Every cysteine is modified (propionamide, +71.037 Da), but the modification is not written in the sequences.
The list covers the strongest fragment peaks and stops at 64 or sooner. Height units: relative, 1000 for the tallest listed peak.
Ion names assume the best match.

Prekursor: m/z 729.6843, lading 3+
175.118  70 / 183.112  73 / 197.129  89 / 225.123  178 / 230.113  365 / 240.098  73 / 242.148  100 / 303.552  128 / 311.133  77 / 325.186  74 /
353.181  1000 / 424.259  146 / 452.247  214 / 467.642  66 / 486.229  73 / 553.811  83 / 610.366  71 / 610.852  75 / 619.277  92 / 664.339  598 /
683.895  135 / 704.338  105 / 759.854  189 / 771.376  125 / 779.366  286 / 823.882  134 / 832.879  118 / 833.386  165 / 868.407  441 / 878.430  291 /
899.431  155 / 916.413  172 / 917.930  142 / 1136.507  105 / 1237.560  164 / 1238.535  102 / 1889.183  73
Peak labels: 175.118 is y1 +R | 664.339 is y6 | 779.366 is y7 +D | 916.413 is y8 +H | 1136.507 is y10 +GY | 1237.560 is y11 +T | 619.277 is y11++ | 704.338 is y13++ +AV | 832.879 is y15++ +EQ | 868.407 is y16++ +A | 917.930 is y17++ +V | 225.123 is b2 +[Gln->pyro-Glu]-QL | 353.181 is b3 +Q | 452.247 is b4 +V | 759.854 is y14-NH3++ | 823.882 is y15-H2O++ | 197.129 is a2 | 325.186 is a3 | 242.148 is internal-LQ | 833.386 is y15++ M+1
Candidate sequences:
  [Gln->pyro-Glu]-QLQVAEQAVTGYHDPFSGTR, 99%
PTMs: cyclisation to pyroglutamate on the N-terminus | Elemental formula: C96H143N27O32 | Error: -3.7 ppm | Intensity explained: 68% | Source protein: Epiplakin 1 (EPPK1, A0A3Q1LMV9) | Location: 354-373 | Protein's organism: Bos taurus | Precursor neutral mass: 2186.031 Da | Residues the ladder does not order: Q1-L2, E6-Q7, A8-V9, G11-Y12, P15-T19

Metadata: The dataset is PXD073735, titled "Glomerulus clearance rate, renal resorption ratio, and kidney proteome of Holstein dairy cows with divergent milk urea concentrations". Source organism: Bos taurus. Digestion was done with trypsin. The instrument in this experiment was Q Exactive HF.